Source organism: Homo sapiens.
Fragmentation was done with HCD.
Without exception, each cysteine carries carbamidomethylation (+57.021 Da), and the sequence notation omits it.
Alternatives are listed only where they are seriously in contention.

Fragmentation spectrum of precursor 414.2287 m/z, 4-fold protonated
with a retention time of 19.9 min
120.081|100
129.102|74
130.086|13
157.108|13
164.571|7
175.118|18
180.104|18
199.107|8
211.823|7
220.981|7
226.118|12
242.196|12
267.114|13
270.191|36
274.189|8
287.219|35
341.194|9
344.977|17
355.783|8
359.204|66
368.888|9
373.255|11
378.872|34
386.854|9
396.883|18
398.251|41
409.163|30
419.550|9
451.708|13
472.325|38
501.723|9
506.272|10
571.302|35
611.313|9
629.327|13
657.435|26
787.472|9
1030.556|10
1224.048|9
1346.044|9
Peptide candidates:
1) RIQPEEDEGKVVVR [very strong, 99%]
Mods: none; Chemical formula: C70H120N22O24; Monoisotopic mass: 1652.8846 Da; Explained intensity: 31%; Bonds covered: 8 of 13; Residues the ladder does not order: R1-I2, P4-E5, E6-E8, G9-K10
Fragment annotation:
y_1-H2O 157.108
y_1 175.118
a_2 242.196
b_2 270.191
y_2 274.189
y_3 373.255
b_3 398.251
y_11+++ 419.550
y_4 472.325
y_10-H2O++ 571.302
y_6 657.435
y_9 1030.556